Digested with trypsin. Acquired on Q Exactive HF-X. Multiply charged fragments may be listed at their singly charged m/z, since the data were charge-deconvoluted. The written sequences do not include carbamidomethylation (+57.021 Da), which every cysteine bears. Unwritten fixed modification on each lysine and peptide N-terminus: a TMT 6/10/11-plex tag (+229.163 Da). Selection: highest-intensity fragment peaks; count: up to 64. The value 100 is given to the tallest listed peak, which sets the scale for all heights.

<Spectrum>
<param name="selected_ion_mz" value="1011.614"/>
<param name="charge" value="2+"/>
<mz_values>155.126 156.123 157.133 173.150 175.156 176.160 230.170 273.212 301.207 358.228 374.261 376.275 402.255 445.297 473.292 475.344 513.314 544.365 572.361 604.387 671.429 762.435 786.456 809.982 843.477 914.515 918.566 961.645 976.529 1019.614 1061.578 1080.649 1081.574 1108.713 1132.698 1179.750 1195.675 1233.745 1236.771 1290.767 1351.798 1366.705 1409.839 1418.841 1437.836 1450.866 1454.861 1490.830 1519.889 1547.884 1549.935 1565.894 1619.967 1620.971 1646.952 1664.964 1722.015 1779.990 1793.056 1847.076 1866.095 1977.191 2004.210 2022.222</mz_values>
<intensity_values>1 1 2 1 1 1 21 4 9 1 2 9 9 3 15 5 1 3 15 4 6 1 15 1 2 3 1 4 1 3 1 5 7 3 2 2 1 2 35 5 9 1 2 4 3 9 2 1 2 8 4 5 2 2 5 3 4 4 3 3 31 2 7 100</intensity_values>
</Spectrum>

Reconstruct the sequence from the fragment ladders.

The precursor ion (m/z 1011.614, charge 2+) has a neutral mass of 2021.213 Da.

Series: y; read from: C-terminus; start: water plus a proton (19.018):
y1 376.275: +357.257 = K(+229.16)
y2 475.344: +99.069 = V
y3 604.387: +129.043 = E
y4 961.645: +357.258 = K(+229.16)
y5 1108.713: +147.068 = F
y6 1179.750: +71.037 = A
y7 1236.771: +57.021 = G
y8 1351.798: +115.027 = D
y9 1450.866: +99.068 = V
y10 1549.935: +99.069 = V
y11 1620.971: +71.036 = A
y12 1722.015: +101.044 = T
The last y ion falls 300.21 short of MH+, which corresponds to A with the terminal +229.16

With a proton (1.007) as the starting point, the b ladder from the N-terminus reads:
b1 301.207: +300.200 = A with the terminal +229.16
b2 402.255: +101.048 = T
b3 473.292: +71.037 = A
b4 572.361: +99.069 = V
b5 671.429: +99.068 = V
b6 786.456: +115.027 = D
b7 843.477: +57.021 = G
b8 914.515: +71.038 = A
b9 1061.578: +147.063 = F
b10 1418.841: +357.263 = K(+229.16)
b11 1547.884: +129.043 = E
b12 1646.952: +99.068 = V
From the end of the b ladder to the whole peptide (MH+, less water): 357.26 = K(+229.16)

Match = ATAVVDGAFKEVK, mass (calc.) = 2021.213 Da.

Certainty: 0.99
Labelled peaks:
ion	m/z
intact tag	230.170
a(1)	273.212
b(1)	301.207
a(2)	374.261
y(1)	376.275
b(2)	402.255
a(3)	445.297
b(3)	473.292
y(2)	475.344
a(4)	544.365
b(4)	572.361
y(3)	604.387
b(5)	671.429
b(6)	786.456
b(7)	843.477
b(8)	914.515
y(4)	961.645
b(9)	1061.578
y(5)	1108.713
y(6)	1179.750
y(7)	1236.771
y(8)	1351.798
b(10)	1418.841
y(9)	1450.866
a(11)	1519.889
b(11)	1547.884
y(10)	1549.935
y(11)	1620.971
b(12)	1646.952
y(12)	1722.015
parent	2022.222